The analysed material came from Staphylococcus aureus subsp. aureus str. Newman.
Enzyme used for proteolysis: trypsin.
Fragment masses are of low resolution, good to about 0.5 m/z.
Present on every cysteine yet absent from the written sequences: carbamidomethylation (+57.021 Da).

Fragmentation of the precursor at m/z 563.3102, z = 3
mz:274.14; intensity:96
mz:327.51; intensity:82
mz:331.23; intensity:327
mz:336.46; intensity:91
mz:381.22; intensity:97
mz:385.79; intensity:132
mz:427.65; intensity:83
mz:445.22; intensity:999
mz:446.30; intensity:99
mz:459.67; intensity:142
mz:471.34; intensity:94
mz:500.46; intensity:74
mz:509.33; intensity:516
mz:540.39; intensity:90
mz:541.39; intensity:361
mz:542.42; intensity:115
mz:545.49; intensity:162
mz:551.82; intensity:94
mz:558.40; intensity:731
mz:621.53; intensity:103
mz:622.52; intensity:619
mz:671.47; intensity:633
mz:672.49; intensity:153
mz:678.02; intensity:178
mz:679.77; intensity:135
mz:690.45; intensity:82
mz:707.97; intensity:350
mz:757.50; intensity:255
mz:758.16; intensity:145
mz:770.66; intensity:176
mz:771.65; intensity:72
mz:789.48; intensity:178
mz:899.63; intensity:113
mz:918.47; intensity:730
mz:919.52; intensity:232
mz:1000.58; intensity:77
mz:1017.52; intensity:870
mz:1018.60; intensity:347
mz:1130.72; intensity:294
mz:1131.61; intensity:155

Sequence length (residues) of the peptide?
A total of 14 residues.

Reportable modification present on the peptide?
None.

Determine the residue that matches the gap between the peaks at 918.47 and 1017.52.
That is a gap of 99.05, so it matches valine (V) (residue mass 99.07).

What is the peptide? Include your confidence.
WFLQDVEVLINGVR
Conf.: 0.99

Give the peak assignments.
445.22 [y_4]; 1017.52 [b_8]; 558.40 [y_5]; 918.47 [b_7]; 671.47 [y_6]; 622.52 [b_10++]; 509.33 [b_8++]; 541.39 [y_5-NH3]; 707.97 [b_12++]; 1018.60 [b_8 M+1]; 331.23 [y_3]; 1130.72 [b_9]; 757.50 [b_13++]; 919.52 [b_7 M+1]; 789.48 [b_6]; 678.02 [y_12++]; 770.66 [y_7]; 1131.61 [b_9 M+1]; 672.49 [y_6 M+1]; 459.67 [b_7++]; 679.77 [b_11++]; 385.79 [y_7++]; 542.42 [y_5-NH3 M+1]; 899.63 [y_8]; 621.53 [y_11++]; 446.30 [y_4 M+1]; 274.14 [y_2]; 336.46 [y_6++]; 540.39 [y_5-H2O]; 690.45 [b_5]; 1000.58 [b_8-NH3]; 771.65 [y_7 M+1]

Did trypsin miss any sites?
No.

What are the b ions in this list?
b5, b6, b7, b8, b9, b10, b11, b12 and b13.